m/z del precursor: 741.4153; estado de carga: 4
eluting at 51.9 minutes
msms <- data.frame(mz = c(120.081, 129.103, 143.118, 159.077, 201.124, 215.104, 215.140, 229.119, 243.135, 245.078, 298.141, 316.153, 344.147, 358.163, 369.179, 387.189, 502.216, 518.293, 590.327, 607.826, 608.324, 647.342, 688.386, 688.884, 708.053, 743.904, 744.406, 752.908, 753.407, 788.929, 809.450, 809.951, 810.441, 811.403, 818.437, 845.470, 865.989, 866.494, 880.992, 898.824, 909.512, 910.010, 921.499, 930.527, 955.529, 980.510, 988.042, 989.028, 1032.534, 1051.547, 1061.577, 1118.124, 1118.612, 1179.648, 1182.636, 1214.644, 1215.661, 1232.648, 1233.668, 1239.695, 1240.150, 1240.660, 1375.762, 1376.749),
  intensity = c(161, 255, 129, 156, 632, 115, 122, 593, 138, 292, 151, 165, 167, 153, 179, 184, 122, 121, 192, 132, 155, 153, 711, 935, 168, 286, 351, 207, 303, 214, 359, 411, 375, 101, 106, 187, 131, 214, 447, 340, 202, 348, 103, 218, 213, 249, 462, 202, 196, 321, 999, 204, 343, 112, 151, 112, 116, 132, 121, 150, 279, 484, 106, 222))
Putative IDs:
1. VGIGQLEVVDLSILEPVKAGLYEEITR and a sodium ion in place of a proton (+21.982 Da), position not fixed by the fragments | 40%
Measured neutral mass: 2961.632 Da
Fragment assignments: [(518.293, "y4"), (647.342, "y5"), (980.510, "y8"), (1051.547, "y9"), (1179.648, "y10"), (590.327, "y10 2+"), (1375.762, "y12"), (688.386, "y12 2+"), (752.908, "y13 2+"), (809.450, "y14 2+"), (865.989, "y15 2+"), (909.512, "y16 2+"), (818.437, "b8"), (1032.534, "b10"), (1232.648, "b12"), (743.904, "y13-H2O 2+"), (1214.644, "b12-H2O"), (129.103, "a2"), (298.141, "DLS-H2O internal"), (316.153, "DLS internal"), (688.884, "y12 2+ iso1"), (744.406, "y13-H2O 2+ iso1"), (753.407, "y13 2+ iso1"), (809.951, "y14 2+ iso1"), (866.494, "y15 2+ iso1"), (910.010, "y16 2+ iso1")]

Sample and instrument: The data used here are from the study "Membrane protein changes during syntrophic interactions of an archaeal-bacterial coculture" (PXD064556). The study's record names Nitratidesulfovibrio vulgaris str. Hildenborough and Methanococcus maripaludis S2. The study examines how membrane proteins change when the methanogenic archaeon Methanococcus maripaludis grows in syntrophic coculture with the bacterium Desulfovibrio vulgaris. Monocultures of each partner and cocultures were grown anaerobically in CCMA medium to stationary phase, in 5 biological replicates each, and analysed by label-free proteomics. Sample conditions: material: whole cells; medium: CCMA medium, anaerobic, 37 °C; time: stationary phase. Enzymatic digestion was performed using trypsin. Acquisition details: instrument Orbitrap Exploris 480, fragmentation HCD.